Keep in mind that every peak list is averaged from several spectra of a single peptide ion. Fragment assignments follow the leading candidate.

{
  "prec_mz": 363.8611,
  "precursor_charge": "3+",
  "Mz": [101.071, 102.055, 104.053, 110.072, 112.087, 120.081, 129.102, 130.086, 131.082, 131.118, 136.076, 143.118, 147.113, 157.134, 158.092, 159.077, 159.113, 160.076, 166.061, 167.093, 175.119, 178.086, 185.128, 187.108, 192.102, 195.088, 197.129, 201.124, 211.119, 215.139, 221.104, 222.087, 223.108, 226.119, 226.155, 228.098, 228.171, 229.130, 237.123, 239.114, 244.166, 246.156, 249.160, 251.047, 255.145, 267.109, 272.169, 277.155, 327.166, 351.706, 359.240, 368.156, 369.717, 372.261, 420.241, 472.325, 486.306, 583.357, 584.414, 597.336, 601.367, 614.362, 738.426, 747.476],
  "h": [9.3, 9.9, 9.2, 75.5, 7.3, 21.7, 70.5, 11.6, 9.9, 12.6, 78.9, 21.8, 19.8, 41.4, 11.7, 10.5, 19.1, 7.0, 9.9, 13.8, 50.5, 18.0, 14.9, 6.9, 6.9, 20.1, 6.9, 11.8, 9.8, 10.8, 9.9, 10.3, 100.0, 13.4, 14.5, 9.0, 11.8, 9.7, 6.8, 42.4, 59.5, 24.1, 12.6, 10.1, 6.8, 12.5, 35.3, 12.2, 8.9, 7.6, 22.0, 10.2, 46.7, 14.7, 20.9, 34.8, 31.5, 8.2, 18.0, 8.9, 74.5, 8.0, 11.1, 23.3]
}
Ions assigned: 175.119: y1, 246.156: y2, 359.240: y3, 472.325: y4, 601.367: y5, 738.426: y6, 369.717: y6(2+), 420.241: y7(2+), 158.092: y1-17, 229.130: y2-17, 583.357: y5-18, 223.108: a2, 157.134: internal IA-28, 185.128: internal IA, 211.119: internal TH-28, 221.104: internal TH-18, 239.114: internal TH, 267.109: internal HE, 368.156: internal THE, 102.055: immonium E, 110.072: immonium H, 112.087: immonium R-17, 136.076: immonium Y
Sequence: SYTHELIAR
Est. probability: 99%
Also possible: none
Mods: none; Chemical formula: C48H76N14O15; Calculated mass: 1088.5615 Da

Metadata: The sample analysed here came from Escherichia coli. Fragment ions were generated by HCD.